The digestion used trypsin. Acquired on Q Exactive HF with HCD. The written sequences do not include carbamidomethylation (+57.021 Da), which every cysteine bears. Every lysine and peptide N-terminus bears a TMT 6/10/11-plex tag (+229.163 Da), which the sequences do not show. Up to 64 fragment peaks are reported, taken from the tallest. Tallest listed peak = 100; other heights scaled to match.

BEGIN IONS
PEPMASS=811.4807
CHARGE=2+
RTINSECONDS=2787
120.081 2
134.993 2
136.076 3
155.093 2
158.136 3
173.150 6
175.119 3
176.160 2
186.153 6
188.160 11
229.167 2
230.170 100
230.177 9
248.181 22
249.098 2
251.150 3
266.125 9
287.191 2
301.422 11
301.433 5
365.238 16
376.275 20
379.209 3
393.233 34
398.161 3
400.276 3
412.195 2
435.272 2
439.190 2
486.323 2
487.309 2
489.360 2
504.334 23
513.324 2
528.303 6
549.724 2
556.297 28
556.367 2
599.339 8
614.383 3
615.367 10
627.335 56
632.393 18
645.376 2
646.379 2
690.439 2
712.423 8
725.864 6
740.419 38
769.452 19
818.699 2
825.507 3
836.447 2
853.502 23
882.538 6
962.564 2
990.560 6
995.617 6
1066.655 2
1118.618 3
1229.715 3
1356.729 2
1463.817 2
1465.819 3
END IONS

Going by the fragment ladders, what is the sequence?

Precursor at m/z 811.4807 and 2+, hence neutral mass 1620.947 Da.

y ladder from the C-terminus, baseline water + proton = 19.018:
y1 376.275: +357.257 = K(+229.16)
y2 504.334: +128.059 = Q
y3 632.393: +128.059 = Q
y4 769.452: +137.059 = H
y5 882.538: +113.086 = L/I
y6 995.617: +113.079 = L/I
y7 1066.655: +71.038 = A
y8 1229.715: +163.060 = Y
Delta mass, final y ion to intact peptide (MH+): 392.24 = Y with the terminal +229.16

b-ion ladder, read starting at the N-terminus, from a single proton (1.007):
b1 393.233: +392.226 = Y with the terminal +229.16
b2 556.297: +163.064 = Y
b3 627.335: +71.038 = A
b4 740.419: +113.084 = L/I
b5 853.502: +113.083 = L/I
b6 990.560: +137.058 = H
b7 1118.618: +128.058 = Q
Step from the last b ion to MH+ less water: 485.33 = possibly K(+229.16) + Q (order not shown)

Calculated mass 1620.939 Da; matched peptide YYALLHQQK. The mass differences alone cannot distinguish L from I.

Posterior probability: 0.99
Interpreted peaks:
ion	m/z
y(1)	376.275
y(2)	504.334
y(3)	632.393
y(4)	769.452
y(5)	882.538
y(6)	995.617
y(7)	1066.655
y(8)	1229.715
y(8)++	615.367
b(1)	393.233
b(2)	556.297
b(3)	627.335
b(4)	740.419
b(5)	853.502
b(6)	990.560
b(7)	1118.618
y(2)-H2O	486.323
y(2)-NH3	487.309
y(3)-H2O	614.383
a(1)	365.238
a(2)	528.303
a(3)	599.339
a(4)	712.423
a(5)	825.507
a(6)	962.564
internal-LH	251.150
internal-HQ	266.125
internal-LHQ	379.209
internal-ALLH	435.272
immonium Y	136.076
whole tag	230.170